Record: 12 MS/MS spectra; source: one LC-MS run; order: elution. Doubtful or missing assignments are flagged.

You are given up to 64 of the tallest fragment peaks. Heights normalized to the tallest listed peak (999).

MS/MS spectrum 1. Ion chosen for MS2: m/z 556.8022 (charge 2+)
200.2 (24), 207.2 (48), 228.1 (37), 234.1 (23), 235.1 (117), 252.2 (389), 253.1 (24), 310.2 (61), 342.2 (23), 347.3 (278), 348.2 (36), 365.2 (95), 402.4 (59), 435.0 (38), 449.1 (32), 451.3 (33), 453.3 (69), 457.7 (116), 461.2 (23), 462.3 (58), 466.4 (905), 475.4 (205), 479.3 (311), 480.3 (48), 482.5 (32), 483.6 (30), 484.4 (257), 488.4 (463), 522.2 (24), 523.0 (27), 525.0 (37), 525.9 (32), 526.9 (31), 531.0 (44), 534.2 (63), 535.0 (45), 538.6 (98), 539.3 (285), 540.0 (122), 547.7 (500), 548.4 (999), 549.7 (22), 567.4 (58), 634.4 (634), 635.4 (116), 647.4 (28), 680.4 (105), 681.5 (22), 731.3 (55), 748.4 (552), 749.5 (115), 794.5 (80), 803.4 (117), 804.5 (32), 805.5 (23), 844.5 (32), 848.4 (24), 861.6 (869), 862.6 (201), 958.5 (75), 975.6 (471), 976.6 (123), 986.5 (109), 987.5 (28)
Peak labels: {"310.2": "y2", "634.4": "y5", "748.4": "y6", "861.6": "y7", "975.6": "y8", "488.4": "y8++", "252.2": "b2", "365.2": "b3", "479.3": "b4", "647.4": "b6", "803.4": "b7", "731.3": "y6-NH3", "844.5": "y7-NH3", "958.5": "y8-NH3", "234.1": "b2-H2O", "235.1": "b2-NH3", "347.3": "b3-H2O", "461.2": "b4-H2O", "462.3": "b4-NH3", "451.3": "a4", "466.4": "y3 or b8++", "547.7": "parent-H2O++", "480.3": "b4 M+1", "635.4": "y5 M+1", "749.5": "y6 M+1", "804.5": "b7 M+1", "862.6": "y7 M+1", "976.6": "y8 M+1"}
Ranking:
1) HNLNPARKY - very high

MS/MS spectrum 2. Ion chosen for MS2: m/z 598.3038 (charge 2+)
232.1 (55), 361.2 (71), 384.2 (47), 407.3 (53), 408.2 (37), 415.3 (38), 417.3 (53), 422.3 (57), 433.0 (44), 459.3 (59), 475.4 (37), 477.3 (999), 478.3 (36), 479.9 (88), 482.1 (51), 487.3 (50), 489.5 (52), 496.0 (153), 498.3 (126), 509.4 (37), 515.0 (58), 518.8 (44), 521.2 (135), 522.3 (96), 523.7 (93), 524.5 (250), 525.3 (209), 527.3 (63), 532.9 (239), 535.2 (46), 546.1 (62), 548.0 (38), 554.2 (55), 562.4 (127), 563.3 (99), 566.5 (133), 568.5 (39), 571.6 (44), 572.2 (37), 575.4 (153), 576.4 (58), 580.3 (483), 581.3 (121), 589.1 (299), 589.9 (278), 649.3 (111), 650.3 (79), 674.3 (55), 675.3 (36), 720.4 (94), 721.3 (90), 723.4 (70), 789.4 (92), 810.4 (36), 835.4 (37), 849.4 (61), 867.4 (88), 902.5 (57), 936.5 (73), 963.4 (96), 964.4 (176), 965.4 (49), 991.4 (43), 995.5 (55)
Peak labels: {"407.3": "y3", "535.2": "y4", "723.4": "y6", "810.4": "y7", "867.4": "y8", "995.5": "y10", "498.3": "y10++", "789.4": "b9", "936.5": "b10", "532.9": "b11++", "849.4": "y8-H2O", "589.1": "parent-H2O++"}
Ranking:
1) SLGAGSSTKM(+15.99)QI - very high

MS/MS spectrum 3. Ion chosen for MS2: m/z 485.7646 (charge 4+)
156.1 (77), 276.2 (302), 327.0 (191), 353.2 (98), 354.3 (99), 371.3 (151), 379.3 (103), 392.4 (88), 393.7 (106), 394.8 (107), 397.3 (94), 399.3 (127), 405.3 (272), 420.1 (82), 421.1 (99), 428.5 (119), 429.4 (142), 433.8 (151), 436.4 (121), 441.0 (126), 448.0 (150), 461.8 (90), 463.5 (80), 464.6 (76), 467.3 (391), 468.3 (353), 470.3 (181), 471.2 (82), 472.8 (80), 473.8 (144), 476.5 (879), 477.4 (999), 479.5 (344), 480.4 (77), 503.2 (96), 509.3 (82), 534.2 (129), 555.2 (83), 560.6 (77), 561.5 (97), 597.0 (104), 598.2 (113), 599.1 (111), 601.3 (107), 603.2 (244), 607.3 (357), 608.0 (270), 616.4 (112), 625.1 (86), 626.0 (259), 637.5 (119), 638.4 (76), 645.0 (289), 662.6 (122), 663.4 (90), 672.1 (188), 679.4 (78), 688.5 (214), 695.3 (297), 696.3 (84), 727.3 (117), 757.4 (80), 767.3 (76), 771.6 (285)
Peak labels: {"156.1": "y1", "397.3": "y3", "767.3": "y7", "509.3": "y9++", "607.3": "y11++", "672.1": "y12++", "771.6": "y14++", "399.3": "b4", "470.3": "b5", "645.0": "b12++", "688.5": "b13++", "679.4": "b13-H2O++"}
Ranking:
1) KNGVAQEPVHLDSPAIKH - very high

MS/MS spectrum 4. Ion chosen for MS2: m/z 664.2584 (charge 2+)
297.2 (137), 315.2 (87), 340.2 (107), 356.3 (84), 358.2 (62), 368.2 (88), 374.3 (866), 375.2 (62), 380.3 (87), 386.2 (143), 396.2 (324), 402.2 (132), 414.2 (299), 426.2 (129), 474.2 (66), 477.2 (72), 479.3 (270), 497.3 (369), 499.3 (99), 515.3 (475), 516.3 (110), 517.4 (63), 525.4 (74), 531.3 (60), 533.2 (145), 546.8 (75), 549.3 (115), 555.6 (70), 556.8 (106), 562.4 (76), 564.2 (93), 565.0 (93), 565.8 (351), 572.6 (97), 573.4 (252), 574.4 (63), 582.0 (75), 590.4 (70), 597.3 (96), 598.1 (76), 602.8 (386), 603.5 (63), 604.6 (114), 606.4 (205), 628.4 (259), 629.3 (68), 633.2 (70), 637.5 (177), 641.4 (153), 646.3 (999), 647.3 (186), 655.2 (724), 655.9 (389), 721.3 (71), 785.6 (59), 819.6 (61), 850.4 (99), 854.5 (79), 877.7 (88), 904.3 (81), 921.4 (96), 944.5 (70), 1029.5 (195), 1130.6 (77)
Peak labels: {"477.2": "y4", "606.4": "y5", "721.3": "y6", "850.4": "y7", "921.4": "y8", "525.4": "y9++", "590.4": "b5-NH3", "655.2": "parent-H2O++"}
Ranking:
1) YDQAEDESHSF - high

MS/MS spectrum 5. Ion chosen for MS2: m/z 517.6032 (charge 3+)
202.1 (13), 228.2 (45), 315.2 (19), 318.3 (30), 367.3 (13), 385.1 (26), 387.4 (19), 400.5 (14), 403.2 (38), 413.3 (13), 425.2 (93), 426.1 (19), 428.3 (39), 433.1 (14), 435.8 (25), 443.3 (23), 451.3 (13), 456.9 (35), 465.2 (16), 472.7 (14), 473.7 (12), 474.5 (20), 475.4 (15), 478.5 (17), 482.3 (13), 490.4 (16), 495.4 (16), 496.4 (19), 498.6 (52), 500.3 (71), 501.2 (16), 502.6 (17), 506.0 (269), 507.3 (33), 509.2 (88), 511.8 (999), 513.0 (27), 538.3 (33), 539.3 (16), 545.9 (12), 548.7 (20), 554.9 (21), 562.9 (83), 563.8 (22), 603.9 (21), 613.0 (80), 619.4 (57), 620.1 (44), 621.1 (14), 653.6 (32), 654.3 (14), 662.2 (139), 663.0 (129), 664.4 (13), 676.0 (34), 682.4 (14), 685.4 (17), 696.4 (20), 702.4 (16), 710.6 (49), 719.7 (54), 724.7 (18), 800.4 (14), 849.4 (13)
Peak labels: {"425.2": "y3", "538.3": "y4", "613.0": "y10++", "662.2": "y11++", "228.2": "b2", "428.3": "b7++", "456.9": "b8++", "507.3": "b9++", "511.8": "parent-H2O+++", "426.1": "y3 M+1"}
Ranking:
1) LNVQREN(+0.98)GTISRY - high

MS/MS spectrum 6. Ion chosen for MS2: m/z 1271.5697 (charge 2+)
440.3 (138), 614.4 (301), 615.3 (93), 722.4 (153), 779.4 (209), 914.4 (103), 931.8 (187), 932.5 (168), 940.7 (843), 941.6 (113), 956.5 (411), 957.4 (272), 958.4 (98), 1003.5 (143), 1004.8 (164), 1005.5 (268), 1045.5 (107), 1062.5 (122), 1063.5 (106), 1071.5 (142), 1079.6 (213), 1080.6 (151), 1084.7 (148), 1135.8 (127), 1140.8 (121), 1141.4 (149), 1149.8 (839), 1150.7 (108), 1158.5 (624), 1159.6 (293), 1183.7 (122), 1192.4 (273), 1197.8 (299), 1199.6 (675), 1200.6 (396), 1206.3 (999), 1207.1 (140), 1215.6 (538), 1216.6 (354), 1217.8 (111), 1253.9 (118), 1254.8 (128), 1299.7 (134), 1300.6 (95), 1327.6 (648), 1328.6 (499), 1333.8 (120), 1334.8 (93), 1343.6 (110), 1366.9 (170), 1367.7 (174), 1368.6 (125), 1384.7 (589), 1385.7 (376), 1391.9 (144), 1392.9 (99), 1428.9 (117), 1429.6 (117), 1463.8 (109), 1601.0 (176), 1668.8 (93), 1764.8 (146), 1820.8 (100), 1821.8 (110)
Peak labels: {"932.5": "y8", "1158.5": "y10", "1215.6": "y11", "1343.6": "y12", "1820.8": "y17", "440.3": "b4", "722.4": "b7", "779.4": "b8", "1005.5": "b10", "1062.5": "b11", "1199.6": "b12", "1327.6": "b13", "1384.7": "b14", "1764.8": "b18", "940.7": "b19++", "1149.8": "b22++", "1206.3": "b23++", "914.4": "y8-H2O", "1367.7": "b14-NH3", "1299.7": "a13", "1045.5": "b11-NH3 or y9", "1159.6": "y10 M+1", "1200.6": "b12 M+1", "1216.6": "y11 M+1", "1328.6": "b13 M+1", "1368.6": "b14-NH3 M+1", "1385.7": "b14 M+1", "1821.8": "y17 M+1"}
Ranking:
1) RGPEGPQGP(+15.99)P(+15.99)GHQGP(+15.99)P(+15.99)GPDEC(+57.02)EIL - high

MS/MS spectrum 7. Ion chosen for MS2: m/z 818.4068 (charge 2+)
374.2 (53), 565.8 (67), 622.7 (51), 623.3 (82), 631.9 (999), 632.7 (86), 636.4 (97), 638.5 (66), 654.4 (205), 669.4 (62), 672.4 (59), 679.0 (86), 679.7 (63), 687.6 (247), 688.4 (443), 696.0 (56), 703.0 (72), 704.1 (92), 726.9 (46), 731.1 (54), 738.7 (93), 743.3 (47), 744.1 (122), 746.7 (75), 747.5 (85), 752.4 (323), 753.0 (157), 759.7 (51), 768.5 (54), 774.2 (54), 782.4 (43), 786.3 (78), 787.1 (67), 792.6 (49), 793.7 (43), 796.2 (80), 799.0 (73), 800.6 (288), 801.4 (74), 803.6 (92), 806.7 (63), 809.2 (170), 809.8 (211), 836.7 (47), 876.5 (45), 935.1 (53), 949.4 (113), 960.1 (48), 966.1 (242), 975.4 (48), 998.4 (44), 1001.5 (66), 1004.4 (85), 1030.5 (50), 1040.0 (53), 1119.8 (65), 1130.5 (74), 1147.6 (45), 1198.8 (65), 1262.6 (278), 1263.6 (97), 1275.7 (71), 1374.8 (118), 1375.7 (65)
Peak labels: {"949.4": "y8", "1262.6": "y11", "631.9": "y11++", "688.4": "y12++", "374.2": "b3", "687.6": "b6", "1275.7": "b11", "1374.8": "b12", "752.4": "b13++", "669.4": "b6-H2O", "1001.5": "b9-H2O", "1130.5": "b10-NH3", "809.2": "parent-H2O++", "1263.6": "y11 M+1"}
Ranking:
1) FILPSEGKM(+15.99)QQVEN - very high

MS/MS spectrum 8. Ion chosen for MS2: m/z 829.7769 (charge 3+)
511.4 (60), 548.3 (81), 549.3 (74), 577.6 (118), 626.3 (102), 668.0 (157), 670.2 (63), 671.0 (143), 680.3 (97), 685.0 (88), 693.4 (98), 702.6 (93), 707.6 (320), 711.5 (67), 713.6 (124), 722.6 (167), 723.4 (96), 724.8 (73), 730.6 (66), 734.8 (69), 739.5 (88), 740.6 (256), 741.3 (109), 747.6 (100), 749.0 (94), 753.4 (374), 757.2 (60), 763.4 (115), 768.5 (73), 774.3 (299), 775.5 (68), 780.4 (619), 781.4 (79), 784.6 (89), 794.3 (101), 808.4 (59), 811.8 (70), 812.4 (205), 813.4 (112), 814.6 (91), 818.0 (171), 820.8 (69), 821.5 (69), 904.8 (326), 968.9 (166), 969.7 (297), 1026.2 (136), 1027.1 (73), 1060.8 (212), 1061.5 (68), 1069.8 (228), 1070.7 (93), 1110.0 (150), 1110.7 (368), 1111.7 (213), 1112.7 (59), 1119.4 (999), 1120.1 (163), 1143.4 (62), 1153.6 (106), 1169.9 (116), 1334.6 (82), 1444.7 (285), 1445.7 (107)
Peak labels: {"680.3": "y7", "808.4": "y8", "1334.6": "y13", "668.0": "y13++", "774.3": "y15++", "818.0": "y16++", "763.4": "y22+++", "740.6": "b7", "1153.6": "b11", "577.6": "b11++", "626.3": "b12++", "904.8": "b17++", "968.9": "b18++", "1026.2": "b20++", "1069.8": "b21++", "713.6": "b21+++", "1119.4": "b22++", "1169.9": "b23++", "780.4": "b23+++"}
Ranking:
1) ISPKNTVISVNPSTKLQEGGSVTM - very high

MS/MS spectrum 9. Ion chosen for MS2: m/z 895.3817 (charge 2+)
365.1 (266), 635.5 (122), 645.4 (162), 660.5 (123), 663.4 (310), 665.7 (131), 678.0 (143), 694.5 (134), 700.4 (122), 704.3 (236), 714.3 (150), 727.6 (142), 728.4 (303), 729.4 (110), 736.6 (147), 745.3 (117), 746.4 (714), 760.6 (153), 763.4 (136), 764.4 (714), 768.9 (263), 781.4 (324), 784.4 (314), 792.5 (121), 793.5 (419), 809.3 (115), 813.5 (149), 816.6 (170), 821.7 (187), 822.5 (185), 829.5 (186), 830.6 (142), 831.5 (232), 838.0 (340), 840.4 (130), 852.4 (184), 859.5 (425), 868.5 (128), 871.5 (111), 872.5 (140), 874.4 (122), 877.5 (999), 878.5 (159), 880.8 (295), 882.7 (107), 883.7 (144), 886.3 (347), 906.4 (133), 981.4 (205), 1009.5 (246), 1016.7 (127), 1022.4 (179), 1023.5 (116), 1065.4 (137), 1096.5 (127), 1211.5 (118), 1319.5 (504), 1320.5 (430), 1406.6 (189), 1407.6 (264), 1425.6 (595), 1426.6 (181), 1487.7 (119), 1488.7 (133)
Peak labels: {"365.1": "y2", "809.3": "y6", "1009.5": "y8", "781.4": "b7", "852.4": "b8", "981.4": "b9", "1096.5": "b10", "1211.5": "b11", "1425.6": "b13", "793.5": "b14++", "763.4": "b7-H2O", "1407.6": "b13-H2O", "886.3": "parent-H2O++", "1426.6": "b13 M+1"}
Ranking:
1) IC(+57.02)SHSPVAEN(+0.98)DTLC(+57.02)W - very high

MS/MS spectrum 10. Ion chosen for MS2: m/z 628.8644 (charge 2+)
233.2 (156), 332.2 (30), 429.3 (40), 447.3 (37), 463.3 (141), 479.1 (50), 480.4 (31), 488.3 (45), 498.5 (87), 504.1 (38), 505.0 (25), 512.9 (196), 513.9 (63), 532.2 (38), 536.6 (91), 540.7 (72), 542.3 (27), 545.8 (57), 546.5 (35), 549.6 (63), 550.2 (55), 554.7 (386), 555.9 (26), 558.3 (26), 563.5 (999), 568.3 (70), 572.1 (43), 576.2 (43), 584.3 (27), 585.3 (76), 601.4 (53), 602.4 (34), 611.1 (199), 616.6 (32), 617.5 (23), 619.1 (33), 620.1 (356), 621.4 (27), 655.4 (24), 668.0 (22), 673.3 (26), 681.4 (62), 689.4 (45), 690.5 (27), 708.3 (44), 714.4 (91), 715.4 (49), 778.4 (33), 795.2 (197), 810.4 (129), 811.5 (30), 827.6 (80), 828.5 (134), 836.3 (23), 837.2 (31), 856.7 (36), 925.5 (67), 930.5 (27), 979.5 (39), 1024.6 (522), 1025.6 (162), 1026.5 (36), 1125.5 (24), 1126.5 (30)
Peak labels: {"233.2": "y2", "332.2": "y3", "447.3": "y4", "689.4": "y6", "930.5": "y8", "568.3": "b5", "681.4": "b6", "810.4": "b7", "925.5": "b8", "463.3": "b8++", "1024.6": "b9", "512.9": "b9++", "563.5": "b10++", "429.3": "y4-H2O", "558.3": "y5-H2O", "620.1": "parent-H2O++", "690.5": "y6 M+1", "811.5": "b7 M+1", "1025.6": "b9 M+1"}
Ranking:
1) AVRIQLEN(+0.98)VTL - very high

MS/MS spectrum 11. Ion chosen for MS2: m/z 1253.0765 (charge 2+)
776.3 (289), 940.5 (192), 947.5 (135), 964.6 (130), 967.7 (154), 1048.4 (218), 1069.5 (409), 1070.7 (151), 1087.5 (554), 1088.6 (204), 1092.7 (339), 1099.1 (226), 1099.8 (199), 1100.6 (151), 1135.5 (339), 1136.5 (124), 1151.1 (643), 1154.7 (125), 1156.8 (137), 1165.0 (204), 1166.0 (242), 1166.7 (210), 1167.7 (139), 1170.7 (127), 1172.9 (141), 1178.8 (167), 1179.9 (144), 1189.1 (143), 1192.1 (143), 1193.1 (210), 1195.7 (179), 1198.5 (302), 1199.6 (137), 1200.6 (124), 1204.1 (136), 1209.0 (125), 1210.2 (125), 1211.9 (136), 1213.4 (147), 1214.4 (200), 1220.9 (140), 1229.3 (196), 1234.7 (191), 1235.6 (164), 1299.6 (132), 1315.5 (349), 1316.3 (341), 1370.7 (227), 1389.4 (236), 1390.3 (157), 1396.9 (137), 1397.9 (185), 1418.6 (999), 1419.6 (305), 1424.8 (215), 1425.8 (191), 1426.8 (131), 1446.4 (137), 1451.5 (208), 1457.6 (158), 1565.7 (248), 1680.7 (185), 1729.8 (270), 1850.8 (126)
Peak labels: {"776.3": "y7", "947.5": "y9", "1048.4": "y10", "1135.5": "y11", "1418.6": "y14", "1565.7": "y15", "1680.7": "y16", "1850.8": "y18", "940.5": "b9", "1087.5": "b10", "1299.6": "b12", "1370.7": "b13", "1457.6": "b14", "1729.8": "b17", "1069.5": "b10-H2O", "1070.7": "b10-H2O M+1", "1088.6": "b10 M+1", "1136.5": "y11 M+1", "1419.6": "y14 M+1"}
Ranking:
1) VESIPEGLDFPN(+0.98)ASTGNPSTSQAW - high

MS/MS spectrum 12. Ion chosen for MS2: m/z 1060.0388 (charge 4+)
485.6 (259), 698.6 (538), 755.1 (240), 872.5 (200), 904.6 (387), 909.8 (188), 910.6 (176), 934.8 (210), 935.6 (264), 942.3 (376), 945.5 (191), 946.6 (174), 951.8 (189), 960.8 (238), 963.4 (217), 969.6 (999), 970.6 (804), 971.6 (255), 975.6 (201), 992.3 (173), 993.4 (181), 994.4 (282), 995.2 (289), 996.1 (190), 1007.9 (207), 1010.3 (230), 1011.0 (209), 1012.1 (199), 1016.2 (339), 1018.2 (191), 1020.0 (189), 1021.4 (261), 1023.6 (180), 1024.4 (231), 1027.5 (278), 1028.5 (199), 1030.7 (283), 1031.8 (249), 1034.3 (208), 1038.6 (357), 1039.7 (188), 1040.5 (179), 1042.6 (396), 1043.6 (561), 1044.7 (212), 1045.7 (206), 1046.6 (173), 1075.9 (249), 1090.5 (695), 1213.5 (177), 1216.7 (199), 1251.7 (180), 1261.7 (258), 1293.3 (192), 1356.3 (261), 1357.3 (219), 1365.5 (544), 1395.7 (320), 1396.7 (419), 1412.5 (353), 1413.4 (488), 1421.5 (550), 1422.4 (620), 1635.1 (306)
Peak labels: {"872.5": "y8", "969.6": "y9", "485.6": "y9++", "1395.7": "y13", "698.6": "y13++", "1421.5": "b25++", "1412.5": "b25-H2O++", "755.1": "b13++ or y14++"}
Ranking:
1) ELHVLVMDENDNVPIC(+57.02)PPRDPTVSIPELSPPGTEVTRL at M+1 - low
2) ELHVLVMDENDN(+0.98)VPIC(+57.02)PPRDPTVSIPELSPPGTEVTRL - very low
3) ELHVLVMDEN(+0.98)DNVPIC(+57.02)PPRDPTVSIPELSPPGTEVTRL - very low
Deamidation and a 13C precursor both add about 1 Da.

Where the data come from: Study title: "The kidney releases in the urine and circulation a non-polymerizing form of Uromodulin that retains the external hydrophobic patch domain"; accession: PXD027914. Biological source: Homo sapiens. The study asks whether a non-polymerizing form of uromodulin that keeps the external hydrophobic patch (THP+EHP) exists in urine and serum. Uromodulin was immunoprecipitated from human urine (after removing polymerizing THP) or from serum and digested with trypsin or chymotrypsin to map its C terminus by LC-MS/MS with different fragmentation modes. The protease here was chymotrypsin. The peptide ions were fragmented by CID. Fragment m/z values are accurate only to about 0.5.